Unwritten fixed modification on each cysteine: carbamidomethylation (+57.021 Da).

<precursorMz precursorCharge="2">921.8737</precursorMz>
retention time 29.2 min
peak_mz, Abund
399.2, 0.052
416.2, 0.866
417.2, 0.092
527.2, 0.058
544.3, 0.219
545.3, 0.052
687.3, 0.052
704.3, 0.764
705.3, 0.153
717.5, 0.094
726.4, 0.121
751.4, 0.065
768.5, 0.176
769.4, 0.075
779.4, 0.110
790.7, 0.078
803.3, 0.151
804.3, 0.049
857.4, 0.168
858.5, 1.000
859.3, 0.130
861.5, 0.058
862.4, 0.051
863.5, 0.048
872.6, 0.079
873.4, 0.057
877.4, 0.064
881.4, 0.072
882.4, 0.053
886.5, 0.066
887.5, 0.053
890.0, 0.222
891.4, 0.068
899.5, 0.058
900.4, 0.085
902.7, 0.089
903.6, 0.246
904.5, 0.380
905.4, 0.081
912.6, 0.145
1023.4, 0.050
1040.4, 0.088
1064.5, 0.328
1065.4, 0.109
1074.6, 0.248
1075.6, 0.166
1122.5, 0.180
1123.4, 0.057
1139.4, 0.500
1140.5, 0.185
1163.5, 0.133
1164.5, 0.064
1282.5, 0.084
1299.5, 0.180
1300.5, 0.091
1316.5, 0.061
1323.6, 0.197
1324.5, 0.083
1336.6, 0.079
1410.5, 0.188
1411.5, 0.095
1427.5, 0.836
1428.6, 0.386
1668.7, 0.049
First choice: MMEQCVM[Oxidation]NVCQPGSR [high, 99%]
Mass error: -1.2 ppm
Cleavages seen: 9 of 14
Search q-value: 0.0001
Protein match: fructose-bisphosphatase (CHLRE_12g510650v5, A8IKQ0)
Precursor neutral mass: 1841.733 Da
Order taken from the database: M1-E3, M7-N8, P12-S14
Annotated peaks: 416.2 (y4), 544.3 (y5), 704.3 (y6), 803.3 (y7), 1064.5 (y9), 1163.5 (y10), 1323.6 (y11), 726.4 (y12^2), 779.4 (b6), 1040.4 (b8), 1139.4 (b9), 1299.5 (b10), 1427.5 (b11), 1668.7 (b14), 399.2 (y4-NH3), 527.2 (y5-NH3), 687.3 (y6-NH3), 899.5 (y8-H2O), 900.4 (y8-NH3), 717.5 (y12-H2O^2), 1023.4 (b8-NH3), 1122.5 (b9-NH3), 1282.5 (b10-NH3), 1410.5 (b11-NH3), 751.4 (a6), 417.2 (y4 M+1), 545.3 (y5 M+1), 705.3 (y6 M+1), 804.3 (y7 M+1), 1065.4 (y9 M+1), 1123.4 (b9-NH3 M+1), 1140.5 (b9 M+1), 1164.5 (y10 M+1), 1300.5 (b10 M+1), 1324.5 (y11 M+1), 1411.5 (b11-NH3 M+1), 1428.6 (b11 M+1)

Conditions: This sample is of Chlamydomonas reinhardtii origin. Sample details: run type: fraction series; material: whole cells; fraction: 50. The enzyme used for digestion was trypsin. Fragmented using CID. The fragment scans are low resolution (about ±0.5 m/z).